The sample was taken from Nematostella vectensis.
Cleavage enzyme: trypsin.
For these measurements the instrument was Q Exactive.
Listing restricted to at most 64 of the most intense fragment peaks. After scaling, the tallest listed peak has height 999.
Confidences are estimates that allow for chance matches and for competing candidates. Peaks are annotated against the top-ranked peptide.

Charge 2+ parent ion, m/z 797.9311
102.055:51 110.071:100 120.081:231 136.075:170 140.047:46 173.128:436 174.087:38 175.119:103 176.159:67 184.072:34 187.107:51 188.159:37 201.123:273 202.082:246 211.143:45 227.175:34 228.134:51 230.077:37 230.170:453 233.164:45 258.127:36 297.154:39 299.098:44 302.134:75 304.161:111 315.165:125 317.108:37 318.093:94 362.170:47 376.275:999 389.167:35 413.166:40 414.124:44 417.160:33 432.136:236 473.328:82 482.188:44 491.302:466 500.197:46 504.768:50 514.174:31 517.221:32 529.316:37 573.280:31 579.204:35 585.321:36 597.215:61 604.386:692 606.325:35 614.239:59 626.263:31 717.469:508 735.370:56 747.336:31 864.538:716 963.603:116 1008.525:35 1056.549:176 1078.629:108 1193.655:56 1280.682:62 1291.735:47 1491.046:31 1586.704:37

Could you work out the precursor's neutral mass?
The m/z less the proton mass (1.00728), all multiplied by 2, is 1593.848 Da.

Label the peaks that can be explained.
y1+ +K[TMT6plex] 376.28; y2+ +D 491.30; y3+ +L 604.39; y4+ +I 717.47; y5+ +F 864.54; y6+ +V 963.60; y7+ +D 1078.63; y8+ +D 1193.66; y9+ +S 1280.68; b2+ +SL 201.12; b3+ +N 315.17; b5+ +SD 517.22; b3-H2O+ 297.15; b5-NH3+ 500.20; b6-H2O+ 614.24; a2+ 173.13; int NS-CO 174.09; int NS-H2O 184.07; int NS 202.08; int IL 227.18; int LN 228.13; int NSD-H2O 299.10; int NSD 317.11; int SDD 318.09; int DVF 362.17; int SDDV 417.16; int NSDD 432.14; immonium F 120.08; whole tag 230.17

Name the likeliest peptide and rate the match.
SLNSDDVFILDK[TMT6plex]
Probability correct: 0.99

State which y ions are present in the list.
y1, y2, y3, y4, y5, y6, y7, y8 and y9.

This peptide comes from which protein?
Gelsolin-like domain-containing protein (NEMVEDRAFT_v1g177729, A7RGU9), residues 190 to 201.